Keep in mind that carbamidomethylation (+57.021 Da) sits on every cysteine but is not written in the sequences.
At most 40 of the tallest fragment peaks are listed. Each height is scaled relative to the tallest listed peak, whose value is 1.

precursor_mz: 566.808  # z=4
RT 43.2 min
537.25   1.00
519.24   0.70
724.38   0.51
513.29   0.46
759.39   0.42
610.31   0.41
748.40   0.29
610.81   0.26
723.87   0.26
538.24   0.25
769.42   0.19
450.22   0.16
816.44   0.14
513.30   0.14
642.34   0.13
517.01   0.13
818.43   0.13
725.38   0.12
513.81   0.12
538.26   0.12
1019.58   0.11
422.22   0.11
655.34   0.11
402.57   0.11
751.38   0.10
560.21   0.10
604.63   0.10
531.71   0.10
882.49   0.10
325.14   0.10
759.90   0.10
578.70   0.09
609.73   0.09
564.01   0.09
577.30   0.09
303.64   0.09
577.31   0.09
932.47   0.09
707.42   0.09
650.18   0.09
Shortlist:
- HVVGGSPLANLAEHLQQPLQR, 99%
Formula: C99H162N32O29
Calculated mass: 2263.2185 Da
Explained intensity: 66%
What each peak is: b6 = 537.25, b6-H2O = 519.24, y12 2+ = 724.38, y4 = 513.29, y13 2+ = 759.39, y10 2+ = 610.31, b15 2+ = 748.40, b6 13C = 538.24, y6 = 769.42, b5 = 450.22, y14 2+ = 816.44, b9 = 818.43, y8 = 1019.58, a5 = 422.22, y6-H2O = 751.38, y7 = 882.49, b10 = 932.47

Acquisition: Species of origin: Euglena gracilis. The sample: strain: NIES-48; material: cells; treatment: anaerobic (sealed, dark, no shaking, 2 days); medium: nitrogen-free modified Cramer-Myers medium pH 3.5; extract: K-epsilon-GG ubiquitin remnant peptide enrichment; method: timsTOF HT, 60 min gradient, DDA. Digest: trypsin. Fragment masses are of low resolution, good to about 0.5 m/z.